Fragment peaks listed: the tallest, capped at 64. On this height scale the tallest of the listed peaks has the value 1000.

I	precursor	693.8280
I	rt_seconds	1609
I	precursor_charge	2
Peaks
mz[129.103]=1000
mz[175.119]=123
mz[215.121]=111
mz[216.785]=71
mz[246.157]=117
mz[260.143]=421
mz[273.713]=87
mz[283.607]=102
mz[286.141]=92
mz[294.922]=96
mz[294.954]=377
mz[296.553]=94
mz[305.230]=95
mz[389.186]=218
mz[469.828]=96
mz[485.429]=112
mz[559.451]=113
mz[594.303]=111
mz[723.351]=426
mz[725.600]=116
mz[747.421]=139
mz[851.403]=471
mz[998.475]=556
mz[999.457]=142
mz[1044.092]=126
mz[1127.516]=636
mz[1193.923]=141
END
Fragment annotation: 175.119 y(1) | 246.157 y(2) | 260.143 b(2) | 389.186 b(3) | 594.303 y(5) | 723.351 y(6) | 851.403 y(7) | 998.475 y(8) | 1127.516 y(9)
Possible identities:
1. MKEFQEANYAR - almost certain
Modified residues: none
Chemical formula: C60H91N17O19S
Monoisotopic mass: 1385.6398 Da
Explained intensity: 50%
Backbone bonds with an ion: 7 of 10
Protein: Polyhomeotic-like protein 1 (PHC1, P78364)
Residues: 842-852
Protein's organism: Homo sapiens
Measured neutral mass: 1385.641 Da

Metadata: Biological source: Homo sapiens. Protein digestion was performed with trypsin. Ion dissociation was performed by HCD.